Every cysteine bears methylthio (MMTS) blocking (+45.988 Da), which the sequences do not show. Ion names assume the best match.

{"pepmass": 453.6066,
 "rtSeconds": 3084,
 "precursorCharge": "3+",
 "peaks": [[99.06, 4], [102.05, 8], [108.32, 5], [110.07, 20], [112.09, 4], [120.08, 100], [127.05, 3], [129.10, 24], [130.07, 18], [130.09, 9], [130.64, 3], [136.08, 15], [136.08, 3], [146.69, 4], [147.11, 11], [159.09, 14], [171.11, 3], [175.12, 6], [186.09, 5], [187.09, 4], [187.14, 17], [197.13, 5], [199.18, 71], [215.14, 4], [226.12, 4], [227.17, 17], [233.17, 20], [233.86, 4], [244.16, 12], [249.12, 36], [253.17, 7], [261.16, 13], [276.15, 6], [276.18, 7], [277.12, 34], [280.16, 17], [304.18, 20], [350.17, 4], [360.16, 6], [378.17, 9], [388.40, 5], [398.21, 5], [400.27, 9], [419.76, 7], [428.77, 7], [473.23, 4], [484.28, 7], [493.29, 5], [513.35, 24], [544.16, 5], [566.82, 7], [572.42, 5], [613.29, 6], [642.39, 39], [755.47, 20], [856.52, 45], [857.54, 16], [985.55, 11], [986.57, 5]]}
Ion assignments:
imm(E)	102.05
imm(R-NH3)	112.09
imm(F)	120.08
y1-H2O	129.10
y1-NH3	130.09
y1	147.11
internal TL-CO	187.14
internal TL-H2O	197.13
a2	199.18
internal TL	215.14
b2	227.17
internal LF-CO	233.17
y2	244.16
internal FE-CO	249.12
internal LF	261.16
internal FE	277.12
internal FET-H2O	360.16
internal FET	378.17
y3	400.27
y7-H2O 2+	419.76
y7 2+	428.77
y8-H2O 2+	484.28
y8 2+	493.29
y4	513.35
y9 2+	566.82
y5	642.39
y6	755.47
y7	856.52
y8	985.55
Possible peptides:
#1 LLFETLEIRPK: firm, 99%
Formula: C64H107N15O17
Monoisotopic mass: 1357.7969 Da
Precursor error: +0.8 ppm
Cleavages seen: 9 of 10
From protein: LOW QUALITY PROTEIN: obscurin-like (LOC103507575, A0A3Q0IPJ2)
Species: Diaphorina citri
Measured neutral mass: 1357.798 Da
Order not fixed by the main ion series: none

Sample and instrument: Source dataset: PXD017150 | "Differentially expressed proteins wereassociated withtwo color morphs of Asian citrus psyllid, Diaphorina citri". The sample analysed here came from Diaphorina citri. The study compares protein profiles of blue and non-blue (gray and yellow) color morphs of the Asian citrus psyllid, which differ in flight capacity and in how efficiently they transmit the Huanglongbing-associated bacterium. It also asks how infection with that bacterium changes the abundance of immunity-related proteins in each morph. The protein sample was treated with trypsin for digestion. Mass spectrometer used: Q Exactive.